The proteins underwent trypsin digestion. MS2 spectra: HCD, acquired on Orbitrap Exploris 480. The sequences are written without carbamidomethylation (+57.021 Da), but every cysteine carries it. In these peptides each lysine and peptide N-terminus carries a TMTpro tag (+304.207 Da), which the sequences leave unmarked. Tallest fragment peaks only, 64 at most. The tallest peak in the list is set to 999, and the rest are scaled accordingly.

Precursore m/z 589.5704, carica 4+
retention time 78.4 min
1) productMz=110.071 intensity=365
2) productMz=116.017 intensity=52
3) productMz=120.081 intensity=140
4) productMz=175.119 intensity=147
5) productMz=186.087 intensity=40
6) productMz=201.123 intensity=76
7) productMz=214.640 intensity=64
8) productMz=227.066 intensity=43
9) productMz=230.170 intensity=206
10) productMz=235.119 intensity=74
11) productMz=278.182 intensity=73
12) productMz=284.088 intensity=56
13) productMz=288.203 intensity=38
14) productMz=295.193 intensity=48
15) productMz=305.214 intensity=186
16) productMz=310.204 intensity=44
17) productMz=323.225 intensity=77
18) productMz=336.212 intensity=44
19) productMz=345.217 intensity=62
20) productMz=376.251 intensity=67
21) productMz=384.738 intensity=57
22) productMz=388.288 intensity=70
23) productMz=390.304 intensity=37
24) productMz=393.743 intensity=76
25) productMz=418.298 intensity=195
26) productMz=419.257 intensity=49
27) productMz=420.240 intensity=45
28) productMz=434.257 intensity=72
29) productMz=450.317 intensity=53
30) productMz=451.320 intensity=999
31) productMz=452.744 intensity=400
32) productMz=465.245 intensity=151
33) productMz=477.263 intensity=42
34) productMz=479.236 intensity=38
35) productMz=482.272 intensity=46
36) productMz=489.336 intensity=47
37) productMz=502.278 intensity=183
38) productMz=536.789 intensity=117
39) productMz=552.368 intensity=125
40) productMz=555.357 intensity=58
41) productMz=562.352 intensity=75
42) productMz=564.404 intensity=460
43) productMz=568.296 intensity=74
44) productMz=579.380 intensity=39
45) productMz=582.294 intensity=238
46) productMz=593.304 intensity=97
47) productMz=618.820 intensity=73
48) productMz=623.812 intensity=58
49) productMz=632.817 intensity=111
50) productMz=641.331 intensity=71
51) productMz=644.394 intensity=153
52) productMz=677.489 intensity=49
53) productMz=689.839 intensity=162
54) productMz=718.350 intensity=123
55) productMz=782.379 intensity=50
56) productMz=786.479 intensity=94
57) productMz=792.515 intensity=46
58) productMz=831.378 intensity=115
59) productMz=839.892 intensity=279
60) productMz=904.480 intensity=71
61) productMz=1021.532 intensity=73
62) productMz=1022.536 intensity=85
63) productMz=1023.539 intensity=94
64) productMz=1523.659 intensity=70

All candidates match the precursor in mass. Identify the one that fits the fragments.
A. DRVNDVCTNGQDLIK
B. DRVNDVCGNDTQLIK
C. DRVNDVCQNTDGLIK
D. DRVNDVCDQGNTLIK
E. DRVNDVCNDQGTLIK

Pick A, DRVNDVCTNGQDLIK. How many b and y ions match? 14 for A, 9 for B, 9 for C, 9 for D and 9 for E.

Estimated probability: 99%
Ions assigned: [(186.087, "GQ internal"), (305.214, "cleaved tag"), (420.240, "b(1)"), (451.320, "y(1)"), (452.744, "b(5)++"), (502.278, "b(6)++"), (564.404, "y(2)"), (582.294, "b(7)++"), (623.812, "b(8)-H2O++"), (632.817, "b(8)++"), (677.489, "y(3)"), (689.839, "b(9)++"), (718.350, "b(10)++"), (782.379, "b(11)++"), (792.515, "y(4)"), (831.378, "b(12)-NH3++"), (839.892, "b(12)++"), (904.480, "b(5)")]